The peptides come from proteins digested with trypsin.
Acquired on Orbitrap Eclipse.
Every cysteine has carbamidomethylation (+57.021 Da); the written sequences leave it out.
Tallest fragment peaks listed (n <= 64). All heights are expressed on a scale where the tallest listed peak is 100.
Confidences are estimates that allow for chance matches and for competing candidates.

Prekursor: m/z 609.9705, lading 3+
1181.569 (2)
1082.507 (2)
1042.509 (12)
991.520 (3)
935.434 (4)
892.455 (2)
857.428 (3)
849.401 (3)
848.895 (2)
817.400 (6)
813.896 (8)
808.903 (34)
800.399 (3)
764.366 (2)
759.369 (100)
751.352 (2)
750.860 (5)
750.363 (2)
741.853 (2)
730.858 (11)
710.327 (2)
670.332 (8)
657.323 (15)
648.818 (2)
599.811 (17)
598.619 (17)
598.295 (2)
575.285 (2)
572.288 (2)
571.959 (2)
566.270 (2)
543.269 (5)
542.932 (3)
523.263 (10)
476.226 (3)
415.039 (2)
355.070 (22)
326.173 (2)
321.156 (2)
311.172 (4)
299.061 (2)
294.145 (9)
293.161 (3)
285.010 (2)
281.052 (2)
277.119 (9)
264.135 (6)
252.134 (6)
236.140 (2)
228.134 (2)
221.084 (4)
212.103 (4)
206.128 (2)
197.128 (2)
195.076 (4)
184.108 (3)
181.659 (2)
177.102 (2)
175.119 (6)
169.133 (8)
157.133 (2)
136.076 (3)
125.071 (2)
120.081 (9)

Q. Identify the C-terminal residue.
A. Residue: arginine (R).

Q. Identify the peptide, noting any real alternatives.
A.
* NPVGFDRPQFFGQYR: 0.99

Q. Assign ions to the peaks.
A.
y12++	759.369
y13++	808.903
y9++	599.811
y10++	657.323
y8+	1042.509
y11++	730.858
y4+	523.263
b3-NH3+	294.145
F immonium	120.081
internal PV-CO	169.133
y5+	670.332
y6+	817.400
y1+	175.119
y12-NH3++	750.860
b2-NH3+	195.076
b2+	212.103
b3+	311.172
a2+	184.108
b3-H2O+	293.161
y14++	857.428
Y immonium	136.076
internal GFDR	476.226
y2-NH3+	321.156
y12-H2O++	750.363
internal PV	197.128
y14+++	571.959